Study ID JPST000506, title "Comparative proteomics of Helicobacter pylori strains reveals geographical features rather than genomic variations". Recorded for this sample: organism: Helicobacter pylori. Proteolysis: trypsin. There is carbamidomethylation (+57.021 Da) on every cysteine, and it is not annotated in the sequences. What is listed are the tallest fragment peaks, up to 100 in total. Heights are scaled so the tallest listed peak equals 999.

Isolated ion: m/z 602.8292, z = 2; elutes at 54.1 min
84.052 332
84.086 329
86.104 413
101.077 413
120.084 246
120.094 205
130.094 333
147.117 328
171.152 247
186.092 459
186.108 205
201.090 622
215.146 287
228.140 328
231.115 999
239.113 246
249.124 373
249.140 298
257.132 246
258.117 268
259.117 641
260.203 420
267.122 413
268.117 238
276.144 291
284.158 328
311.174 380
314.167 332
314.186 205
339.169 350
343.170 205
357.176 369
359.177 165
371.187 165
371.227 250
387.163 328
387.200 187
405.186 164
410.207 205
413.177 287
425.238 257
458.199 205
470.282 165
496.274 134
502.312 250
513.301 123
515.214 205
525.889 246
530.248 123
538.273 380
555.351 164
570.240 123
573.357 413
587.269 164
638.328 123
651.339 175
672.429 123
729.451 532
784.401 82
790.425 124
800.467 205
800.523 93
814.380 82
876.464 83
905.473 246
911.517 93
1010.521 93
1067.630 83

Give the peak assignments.
259.117 -> b2-H2O | 729.451 -> y7 | 260.203 -> y2 | 573.357 -> y5 | 249.124 -> a2 | 357.176 -> int(GVAE) | 314.167 -> int(AEI) | 147.117 -> y1 | 387.163 -> b3-H2O | 502.312 -> y4 | 120.084 -> F immonium | 515.214 -> b5-H2O | 458.199 -> b4-H2O | 800.467 -> y8 | 405.186 -> b3 | 555.351 -> y5-H2O | 672.429 -> y6 | 911.517 -> y9-NH3 | 814.380 -> b8-H2O

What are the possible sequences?
1) EFQAGVAEIIK	0.99

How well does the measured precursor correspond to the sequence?
Using the theoretical m/z of 602.8322, one obtains an error of -5.1 ppm.

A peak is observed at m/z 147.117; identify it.
The peak at m/z 147.117 belongs to y1, i.e. the last residue (K), charge 1+.